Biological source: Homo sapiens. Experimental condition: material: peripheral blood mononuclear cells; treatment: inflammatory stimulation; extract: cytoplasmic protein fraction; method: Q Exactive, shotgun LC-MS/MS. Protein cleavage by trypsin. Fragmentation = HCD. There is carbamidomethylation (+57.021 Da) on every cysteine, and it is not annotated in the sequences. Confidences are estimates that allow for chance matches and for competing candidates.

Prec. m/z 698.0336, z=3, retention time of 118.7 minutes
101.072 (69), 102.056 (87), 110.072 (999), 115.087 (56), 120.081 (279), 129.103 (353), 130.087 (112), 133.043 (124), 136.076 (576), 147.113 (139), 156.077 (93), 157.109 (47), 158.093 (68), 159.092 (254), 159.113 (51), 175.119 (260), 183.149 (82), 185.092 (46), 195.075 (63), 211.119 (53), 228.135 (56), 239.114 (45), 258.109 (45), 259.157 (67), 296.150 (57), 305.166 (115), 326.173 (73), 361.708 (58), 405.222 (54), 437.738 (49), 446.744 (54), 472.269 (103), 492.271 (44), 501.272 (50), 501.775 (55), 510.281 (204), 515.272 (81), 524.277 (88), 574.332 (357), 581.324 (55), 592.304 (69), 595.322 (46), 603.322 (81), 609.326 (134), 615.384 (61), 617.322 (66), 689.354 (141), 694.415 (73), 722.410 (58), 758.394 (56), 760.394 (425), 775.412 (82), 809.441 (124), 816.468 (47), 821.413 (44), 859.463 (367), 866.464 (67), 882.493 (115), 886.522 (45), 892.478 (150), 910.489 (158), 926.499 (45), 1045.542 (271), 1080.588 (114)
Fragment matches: 175.119: y1 +R, 574.332: y6, 689.354: y7 +D, 760.394: y8 +A, 859.463: y9 +V, 1045.542: y10 +W, 472.269: b4, 609.326: b5 +H, 305.166: b5^2+, 722.410: b6 +L, 361.708: b6^2+, 809.441: b7 +S, 405.222: b7^2+, 910.489: b8 +T, 524.277: b9^2+ +H, 617.322: b10^2+ +W, 157.109: y1-H2O, 158.093: y1-NH3, 592.304: b5-NH3, 892.478: b8-H2O, 446.744: b8-H2O^2+, 515.272: b9-H2O^2+, 694.415: a6, 882.493: a8, 211.119: int(TH-CO), 239.114: int(TH), 258.109: int(ADA), 110.072: imm(H), 120.081: imm(F), 159.092: imm(W)
Best hit: RFPAHLSTHWVADAAASVR
Chance of being right: 99%
Molecular formula: C94H142N30O25
Calculated mass: 2091.0762 Da
Cleavages seen: 11 of 18
Protein match: Cis-aconitate decarboxylase (ACOD1, A6NK06)
Position in protein: 273-291
Order not fixed by the main ion series: R1-A4, A14-V18